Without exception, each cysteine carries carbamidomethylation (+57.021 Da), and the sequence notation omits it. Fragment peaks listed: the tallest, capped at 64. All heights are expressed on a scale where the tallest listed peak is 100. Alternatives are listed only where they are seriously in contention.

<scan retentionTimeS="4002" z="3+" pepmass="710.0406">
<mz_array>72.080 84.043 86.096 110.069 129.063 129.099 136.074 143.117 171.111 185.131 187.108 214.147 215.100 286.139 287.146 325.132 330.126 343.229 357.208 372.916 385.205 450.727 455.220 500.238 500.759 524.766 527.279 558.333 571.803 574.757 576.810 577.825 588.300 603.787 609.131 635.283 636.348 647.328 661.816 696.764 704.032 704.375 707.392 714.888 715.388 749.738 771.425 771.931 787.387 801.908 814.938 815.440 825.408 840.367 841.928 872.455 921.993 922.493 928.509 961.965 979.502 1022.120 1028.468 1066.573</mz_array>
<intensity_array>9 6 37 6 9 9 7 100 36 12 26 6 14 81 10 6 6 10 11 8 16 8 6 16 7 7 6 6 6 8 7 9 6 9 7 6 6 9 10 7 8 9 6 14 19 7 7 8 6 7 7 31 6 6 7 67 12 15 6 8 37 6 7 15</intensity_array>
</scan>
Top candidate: GLDVDSLYISHIQVNQAQK, 99%
Modifications: none | Elemental formula: C93H150N26O31 | Error: +1.8 ppm | Matched intensity: 64% | Bond coverage: 10 of 18 | Neutral mass: 2127.100 Da
Annotated peaks:
a2 143.117
b3 286.139
y15^2 872.455
y17^2 979.502
immonium L/I 86.096
b2 171.111
y7 815.440
y12^2 isotope 715.388
b5 500.238
b4 385.205
y16^2 isotope 922.493
y12^2 714.888
y16^2 921.993
precursor-NH3^3 704.375
immonium V 72.080
precursor-H2O^3 704.032
y13^2 isotope 771.931
immonium Y 136.074
y10^2 576.810
y13^2 771.425
y14^2 814.938
y8 928.509
immonium H 110.069
y5 588.300
immonium Q-NH3 84.043

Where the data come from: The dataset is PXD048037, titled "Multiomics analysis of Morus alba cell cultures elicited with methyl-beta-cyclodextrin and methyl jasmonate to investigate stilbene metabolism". Sampled organism(s): Morus alba. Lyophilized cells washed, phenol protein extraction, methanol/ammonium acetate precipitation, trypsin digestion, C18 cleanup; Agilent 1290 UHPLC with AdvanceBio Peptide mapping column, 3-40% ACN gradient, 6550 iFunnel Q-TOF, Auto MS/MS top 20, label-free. Sample conditions: material: suspension culture cells; extract: total protein, phenol extraction, tryptic digest; time: 48 h. Proteins were cut into peptides with trypsin. Fragment spectra were generated by CID and measured on 6550 iFunnel Q-TOF LC/MS.